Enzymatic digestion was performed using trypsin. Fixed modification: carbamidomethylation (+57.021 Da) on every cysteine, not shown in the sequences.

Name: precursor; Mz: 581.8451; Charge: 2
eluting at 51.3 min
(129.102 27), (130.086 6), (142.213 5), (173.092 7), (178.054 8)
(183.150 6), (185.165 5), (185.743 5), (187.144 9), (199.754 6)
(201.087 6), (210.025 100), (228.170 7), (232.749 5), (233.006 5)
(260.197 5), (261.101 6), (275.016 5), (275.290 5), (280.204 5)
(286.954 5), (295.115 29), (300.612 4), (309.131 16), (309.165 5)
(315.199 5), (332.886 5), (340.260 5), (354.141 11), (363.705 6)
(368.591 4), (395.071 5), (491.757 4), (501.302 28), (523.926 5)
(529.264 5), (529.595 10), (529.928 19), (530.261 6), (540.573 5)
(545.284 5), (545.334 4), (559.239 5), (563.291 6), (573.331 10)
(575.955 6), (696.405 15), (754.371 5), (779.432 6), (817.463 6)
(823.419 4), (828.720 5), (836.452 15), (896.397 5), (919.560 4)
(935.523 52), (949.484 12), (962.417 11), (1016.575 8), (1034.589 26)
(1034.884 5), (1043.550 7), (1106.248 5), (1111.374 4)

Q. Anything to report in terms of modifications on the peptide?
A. Modifications to report: none.

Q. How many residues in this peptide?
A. 11 residues long.

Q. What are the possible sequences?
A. KVVGLEGYGIK
How sure: 0.99

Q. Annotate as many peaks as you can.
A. y(2) = 260.197, y(7) = 779.432, y(8) = 836.452, y(9) = 935.523, y(10) = 1034.589, b(2) = 228.170, b(10) = 1016.575, y(1)-H2O = 129.102, y(1)-NH3 = 130.086, precursor-NH3++ = 573.331

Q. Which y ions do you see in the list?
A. y2, y7, y8, y9 and y10.

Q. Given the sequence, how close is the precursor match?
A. The error is -0.1 ppm relative to the theoretical m/z of 581.8452.

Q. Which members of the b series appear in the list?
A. b2 and b10.